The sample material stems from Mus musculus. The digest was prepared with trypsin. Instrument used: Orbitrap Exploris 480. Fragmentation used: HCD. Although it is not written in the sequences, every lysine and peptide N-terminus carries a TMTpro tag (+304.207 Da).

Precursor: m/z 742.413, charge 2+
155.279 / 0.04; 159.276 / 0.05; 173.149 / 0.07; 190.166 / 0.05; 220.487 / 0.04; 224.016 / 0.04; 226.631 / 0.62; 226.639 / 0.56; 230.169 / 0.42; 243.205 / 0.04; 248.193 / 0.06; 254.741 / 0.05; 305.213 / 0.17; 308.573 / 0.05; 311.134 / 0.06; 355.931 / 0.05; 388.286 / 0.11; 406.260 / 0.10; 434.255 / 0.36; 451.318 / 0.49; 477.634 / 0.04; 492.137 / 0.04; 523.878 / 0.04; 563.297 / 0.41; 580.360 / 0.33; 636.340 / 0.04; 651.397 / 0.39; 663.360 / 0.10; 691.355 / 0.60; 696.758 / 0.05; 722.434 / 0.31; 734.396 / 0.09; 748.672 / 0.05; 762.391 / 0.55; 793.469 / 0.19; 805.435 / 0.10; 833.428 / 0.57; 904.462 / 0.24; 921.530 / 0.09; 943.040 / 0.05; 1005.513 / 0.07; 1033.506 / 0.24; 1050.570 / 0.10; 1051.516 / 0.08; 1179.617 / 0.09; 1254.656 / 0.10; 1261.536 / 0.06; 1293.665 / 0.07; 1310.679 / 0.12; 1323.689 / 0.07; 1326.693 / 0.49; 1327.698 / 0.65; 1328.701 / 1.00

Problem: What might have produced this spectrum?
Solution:
- EEQAAAEK	0.99

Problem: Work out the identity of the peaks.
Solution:
* 451.32 = y1
* 580.36 = y2
* 651.40 = y3
* 722.43 = y4
* 793.47 = y5
* 921.53 = y6
* 1050.57 = y7
* 434.26 = b1
* 563.30 = b2
* 691.36 = b3
* 762.39 = b4
* 833.43 = b5
* 904.46 = b6
* 1033.51 = b7
* 406.26 = a1
* 663.36 = a3
* 734.40 = a4
* 805.44 = a5
* 1005.51 = a7
* 305.21 = cleaved tag